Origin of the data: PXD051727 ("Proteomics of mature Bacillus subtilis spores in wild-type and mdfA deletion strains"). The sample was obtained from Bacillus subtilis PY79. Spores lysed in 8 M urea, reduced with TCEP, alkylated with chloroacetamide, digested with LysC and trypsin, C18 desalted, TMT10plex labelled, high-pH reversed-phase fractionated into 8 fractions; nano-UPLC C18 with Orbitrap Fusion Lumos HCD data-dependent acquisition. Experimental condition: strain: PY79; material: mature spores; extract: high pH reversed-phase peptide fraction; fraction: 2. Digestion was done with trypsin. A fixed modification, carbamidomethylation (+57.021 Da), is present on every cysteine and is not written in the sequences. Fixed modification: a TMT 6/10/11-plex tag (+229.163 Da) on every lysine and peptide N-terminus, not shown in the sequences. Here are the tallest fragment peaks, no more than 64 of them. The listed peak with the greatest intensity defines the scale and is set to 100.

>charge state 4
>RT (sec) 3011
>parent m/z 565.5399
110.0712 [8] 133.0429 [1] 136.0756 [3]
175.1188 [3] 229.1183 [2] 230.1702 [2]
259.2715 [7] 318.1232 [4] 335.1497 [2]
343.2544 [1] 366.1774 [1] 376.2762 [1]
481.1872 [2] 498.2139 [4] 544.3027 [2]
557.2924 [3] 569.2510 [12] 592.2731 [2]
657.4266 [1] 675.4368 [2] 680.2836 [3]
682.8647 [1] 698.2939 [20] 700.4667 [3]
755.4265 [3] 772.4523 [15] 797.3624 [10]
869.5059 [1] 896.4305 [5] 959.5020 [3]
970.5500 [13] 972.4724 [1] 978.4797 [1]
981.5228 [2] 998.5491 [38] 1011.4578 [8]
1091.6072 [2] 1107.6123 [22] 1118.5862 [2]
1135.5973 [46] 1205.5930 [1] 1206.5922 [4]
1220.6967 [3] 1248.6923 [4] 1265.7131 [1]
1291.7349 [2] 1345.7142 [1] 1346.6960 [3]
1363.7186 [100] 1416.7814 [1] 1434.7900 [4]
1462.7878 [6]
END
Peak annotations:
ion	m/z
y1 +R	175.1188
y2 +C	335.1497
y3 +Y	498.2139
y4 +A	569.2510
y5 +E	698.2939
y6 +V	797.3624
y7 +V	896.4305
y8 +D	1011.4578
b1 +L	343.2544
b4 +TGR	657.4266
b5 +D	772.4523
b6 +P	869.5059
b7 +E	998.5491
b8 +H	1135.5973
b9 +I	1248.6923
b10 +D	1363.7186
b11 +V	1462.7878
y2-NH3	318.1232
y3-NH3	481.1872
y5-H2O	680.2836
b5-NH3	755.4265
b7-NH3	981.5228
b8-NH3	1118.5862
b10-H2O	1345.7142
b10-NH3	1346.6960
a7	970.5500
a8	1107.6123
a9	1220.6967
a11	1434.7900
int ID	229.1183
int HID	366.1774
int PEHID	592.2731
imm. H	110.0712
imm. C(cam)	133.0429
imm. Y	136.0756
intact tag	230.1702
Proposed peptide: LTGRDPEHIDVVEAYCR 99%
Modified residues: only the fixed ones | Formula: C94[13C]4H156N27[15N]O31S | Theoretical neutral mass: 2258.1317 Da | Error: -0.5 ppm | Intensity explained: 91% | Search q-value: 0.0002 | Protein: Aconitate hydratase A (citB, P09339) | Protein positions: 336-352 | Organism: Bacillus subtilis | Residues whose order the peaks leave open: T2-R4